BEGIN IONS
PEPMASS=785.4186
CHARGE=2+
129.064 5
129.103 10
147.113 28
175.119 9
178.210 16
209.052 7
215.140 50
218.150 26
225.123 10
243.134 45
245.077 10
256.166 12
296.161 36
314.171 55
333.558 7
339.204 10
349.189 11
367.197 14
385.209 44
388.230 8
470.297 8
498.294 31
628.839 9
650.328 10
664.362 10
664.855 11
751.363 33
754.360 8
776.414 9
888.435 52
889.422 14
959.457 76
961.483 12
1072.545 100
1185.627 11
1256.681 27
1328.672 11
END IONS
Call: ELAALLAHTETAMAK
Estimated probability: 0.99
Molecular formula: C68H116N18O22S
Mass error: -0.4 ppm
Intensity explained: 85%
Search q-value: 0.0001
Protein match: phospholipase A2 (LOC113507792, A0A7E5X225)
Protein positions: 800-814
Precursor neutral mass: 1568.823 Da
Fragment ions: 1072.545 y10; 959.457 y9; 314.171 b3; 888.435 y8; 215.140 a2; 243.134 b2; 385.209 b4; 296.161 b3-H2O; 751.363 y7; 498.294 b5; 147.113 y1; 1256.681 y12; 218.150 y2; 367.197 b4-H2O; 256.166 int LAA; 1185.627 y11; 349.189 y3; 650.328 y6; 129.103 y1-H2O; 225.123 b2-H2O; 664.362 y13(2+); 776.414 precursor-H2O(2+); 628.839 y12(2+); 470.297 a5

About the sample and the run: The study covers Spodoptera frugiperda and Trichoplusia ni. Sample conditions: strain: High Five; material: cells; extract: tryptic peptides, high pH reversed-phase prefractionated; method: MaxQuant Andromeda peak list, HCD FTMS. Digestion was done with trypsin. Multiply charged fragments may be listed at their singly charged m/z, since the data were charge-deconvoluted.